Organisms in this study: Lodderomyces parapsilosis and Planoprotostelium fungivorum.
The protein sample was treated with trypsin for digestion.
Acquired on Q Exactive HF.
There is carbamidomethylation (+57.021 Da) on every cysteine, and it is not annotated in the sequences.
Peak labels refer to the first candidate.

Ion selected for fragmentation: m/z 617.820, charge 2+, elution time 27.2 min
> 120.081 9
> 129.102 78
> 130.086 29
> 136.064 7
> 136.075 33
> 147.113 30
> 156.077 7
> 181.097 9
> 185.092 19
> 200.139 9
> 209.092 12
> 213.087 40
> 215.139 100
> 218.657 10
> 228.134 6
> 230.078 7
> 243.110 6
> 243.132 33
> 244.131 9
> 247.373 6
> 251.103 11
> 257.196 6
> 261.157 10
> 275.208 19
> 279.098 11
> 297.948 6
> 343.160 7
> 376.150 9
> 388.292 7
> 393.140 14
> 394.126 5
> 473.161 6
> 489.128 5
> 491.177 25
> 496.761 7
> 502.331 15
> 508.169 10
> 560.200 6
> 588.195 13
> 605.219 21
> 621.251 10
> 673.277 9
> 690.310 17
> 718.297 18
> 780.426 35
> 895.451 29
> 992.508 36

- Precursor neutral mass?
  1233.625 Da, i.e. (m/z − 1.00728) × 2.

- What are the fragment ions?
  129.102 y1-H2O, 130.086 y1-NH3, 136.075 Imm-Y, 147.113 y1, 185.092 internal-PD-CO, 200.139 internal-NL-CO, 213.087 internal-PD, 215.139 a2, 228.134 internal-NL, 230.078 internal-DN, 243.132 b2, 251.103 internal-DY-CO, 257.196 y2-H2O, 275.208 y2, 279.098 internal-DY, 343.160 internal-DNL, 376.150 internal-PDY, 388.292 y3, 393.140 internal-YDN, 394.126 internal-DYD, 491.177 internal-PDYD, 496.761 y8 2+, 502.331 y4, 508.169 internal-DYDN, 605.219 internal-PDYDN, 780.426 y6, 895.451 y7, 992.508 y8

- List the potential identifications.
  IEPDYDNLKK 0.99

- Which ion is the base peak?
  The signal at m/z 215.139 is annotated a2: the first 2 residues (IE), charge 1+, minus CO.

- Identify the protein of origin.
  X8 domain-containing protein (PROFUN_10781, A0A2P6NCY2, Planoprotostelium fungivorum), residues 398 to 407.

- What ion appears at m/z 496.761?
  The identity of the m/z 496.761 peak is y8 2+: the last 8 residues (PDYDNLKK), charge 2+.